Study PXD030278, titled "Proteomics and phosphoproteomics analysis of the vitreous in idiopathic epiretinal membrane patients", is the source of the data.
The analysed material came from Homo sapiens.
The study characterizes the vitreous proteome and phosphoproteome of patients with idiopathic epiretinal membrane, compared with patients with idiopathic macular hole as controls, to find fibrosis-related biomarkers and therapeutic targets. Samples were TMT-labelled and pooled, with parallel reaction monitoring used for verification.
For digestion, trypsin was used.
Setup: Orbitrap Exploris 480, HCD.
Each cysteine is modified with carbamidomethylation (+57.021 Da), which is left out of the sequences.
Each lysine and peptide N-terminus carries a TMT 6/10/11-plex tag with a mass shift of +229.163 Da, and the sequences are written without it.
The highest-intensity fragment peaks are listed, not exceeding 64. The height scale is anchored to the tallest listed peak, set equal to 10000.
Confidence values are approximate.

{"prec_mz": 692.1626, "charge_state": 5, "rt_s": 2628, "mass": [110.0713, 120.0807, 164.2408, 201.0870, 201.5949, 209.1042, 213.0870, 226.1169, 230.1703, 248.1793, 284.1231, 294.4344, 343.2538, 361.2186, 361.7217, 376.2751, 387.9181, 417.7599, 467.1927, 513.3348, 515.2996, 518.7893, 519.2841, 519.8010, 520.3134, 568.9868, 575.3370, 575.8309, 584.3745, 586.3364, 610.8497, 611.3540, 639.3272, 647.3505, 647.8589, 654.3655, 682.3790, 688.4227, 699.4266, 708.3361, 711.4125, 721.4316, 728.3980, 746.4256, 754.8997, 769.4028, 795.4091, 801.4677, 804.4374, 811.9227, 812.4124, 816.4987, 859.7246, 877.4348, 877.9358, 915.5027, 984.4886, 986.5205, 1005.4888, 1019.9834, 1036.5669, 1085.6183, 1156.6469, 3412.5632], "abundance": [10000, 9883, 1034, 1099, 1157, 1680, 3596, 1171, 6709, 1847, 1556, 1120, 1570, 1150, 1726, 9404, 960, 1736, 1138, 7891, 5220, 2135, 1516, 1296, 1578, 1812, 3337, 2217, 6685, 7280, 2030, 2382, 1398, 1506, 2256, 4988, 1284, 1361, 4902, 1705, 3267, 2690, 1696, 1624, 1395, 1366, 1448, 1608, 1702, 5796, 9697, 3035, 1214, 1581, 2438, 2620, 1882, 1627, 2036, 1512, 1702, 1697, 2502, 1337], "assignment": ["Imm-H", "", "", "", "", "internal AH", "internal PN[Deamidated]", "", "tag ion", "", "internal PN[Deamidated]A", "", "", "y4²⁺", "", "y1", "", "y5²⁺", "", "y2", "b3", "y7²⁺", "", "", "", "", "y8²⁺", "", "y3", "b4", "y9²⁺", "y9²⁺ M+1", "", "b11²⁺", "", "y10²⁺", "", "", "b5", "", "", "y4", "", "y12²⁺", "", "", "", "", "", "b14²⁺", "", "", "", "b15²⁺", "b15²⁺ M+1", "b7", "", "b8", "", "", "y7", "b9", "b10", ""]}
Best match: VADALTN[Deamidated]AVAHVDDMPN[Deamidated]ALSALSDLHAHK
Match confidence: very likely
Could also be: -
Mods: deamidation on N7 and deamidation on N17; Chemical formula: C144[13C]8H244N38[15N]2O49S; Calculated monoisotopic mass: 3455.7761 Da; Bond coverage: 20 of 28; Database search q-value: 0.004; From protein: Hemoglobin subunit alpha (HBA1, P69905); Position in protein: 63-91; Protein's organism: Homo sapiens; Observed mass: 3455.777 Da; Order not fixed by the main ion series: V1-D3, T6-N7, V12-D14, P16-N17, A18-L19, S23-D24